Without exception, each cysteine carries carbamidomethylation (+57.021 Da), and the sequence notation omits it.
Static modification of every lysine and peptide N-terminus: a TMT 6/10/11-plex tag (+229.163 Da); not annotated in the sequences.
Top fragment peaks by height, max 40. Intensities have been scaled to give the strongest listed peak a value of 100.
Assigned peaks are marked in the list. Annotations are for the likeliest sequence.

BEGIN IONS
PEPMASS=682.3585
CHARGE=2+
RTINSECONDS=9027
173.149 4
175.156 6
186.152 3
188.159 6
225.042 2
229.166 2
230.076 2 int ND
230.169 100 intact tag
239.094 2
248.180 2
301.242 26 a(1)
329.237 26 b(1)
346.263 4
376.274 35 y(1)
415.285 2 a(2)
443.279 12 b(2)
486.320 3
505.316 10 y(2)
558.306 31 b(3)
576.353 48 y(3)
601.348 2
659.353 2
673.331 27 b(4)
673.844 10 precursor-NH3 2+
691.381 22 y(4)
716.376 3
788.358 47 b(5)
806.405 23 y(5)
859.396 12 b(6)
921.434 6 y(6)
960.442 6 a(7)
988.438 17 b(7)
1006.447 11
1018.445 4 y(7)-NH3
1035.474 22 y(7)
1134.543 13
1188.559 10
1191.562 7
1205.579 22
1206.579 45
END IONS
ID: VNDDDAEK (confidence 99%)
Modified residues: only the fixed ones
Share of listed intensity explained: 77%
Cleavages seen: 7 of 7
Observed mass: 1362.702 Da

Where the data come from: The biological source of the sample is Chlamydomonas reinhardtii. The sample: method: TMT 6-plex, Q Exactive Plus. Peptides were generated by digestion with trypsin. The method of fragmentation was HCD.